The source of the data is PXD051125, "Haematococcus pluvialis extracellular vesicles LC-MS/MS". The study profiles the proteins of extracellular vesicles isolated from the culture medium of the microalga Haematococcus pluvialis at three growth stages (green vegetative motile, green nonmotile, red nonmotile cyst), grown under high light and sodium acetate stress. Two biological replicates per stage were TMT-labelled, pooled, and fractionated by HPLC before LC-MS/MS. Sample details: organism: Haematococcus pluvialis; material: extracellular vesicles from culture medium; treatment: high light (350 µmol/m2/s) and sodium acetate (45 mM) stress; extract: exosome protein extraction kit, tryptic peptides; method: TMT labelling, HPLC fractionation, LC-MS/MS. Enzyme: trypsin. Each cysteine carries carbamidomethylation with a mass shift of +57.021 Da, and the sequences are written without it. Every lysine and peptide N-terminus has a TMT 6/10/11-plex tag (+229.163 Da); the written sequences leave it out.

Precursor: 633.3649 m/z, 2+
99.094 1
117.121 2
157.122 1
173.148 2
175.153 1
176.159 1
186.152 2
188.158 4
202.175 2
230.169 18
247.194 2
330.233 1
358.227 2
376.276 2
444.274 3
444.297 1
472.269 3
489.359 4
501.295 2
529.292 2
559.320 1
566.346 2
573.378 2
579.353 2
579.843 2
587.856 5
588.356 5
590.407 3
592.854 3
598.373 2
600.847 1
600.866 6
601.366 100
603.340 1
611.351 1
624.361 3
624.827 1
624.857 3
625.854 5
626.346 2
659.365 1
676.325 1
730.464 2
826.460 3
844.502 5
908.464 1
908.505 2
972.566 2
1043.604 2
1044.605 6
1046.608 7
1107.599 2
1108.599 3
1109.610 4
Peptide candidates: {"QNGM[Oxidation]TIK": 0.90}
Elemental formula: C48[13C]8H98N12[15N]2O16S | Explained intensity: 65% | Bonds covered: 6 of 6 | Order not shown by the fragments: none
Annotation: 601.37 [parent-CH4SO 2+], 230.17 [cleaved tag], 844.50 [y6-CH4SO], 489.36 [y2], 624.86 [parent-NH3 2+], 444.27 [a2], 590.41 [y3], 826.46 [b6-CH4SO], 624.36 [parent-H2O 2+], 472.27 [b2], 358.23 [b1], 529.29 [b3], 573.38 [y3-NH3], 730.46 [y5-CH4SO], 908.51 [y6], 501.30 [a3], 376.28 [y1], 330.23 [a1], 676.33 [b4]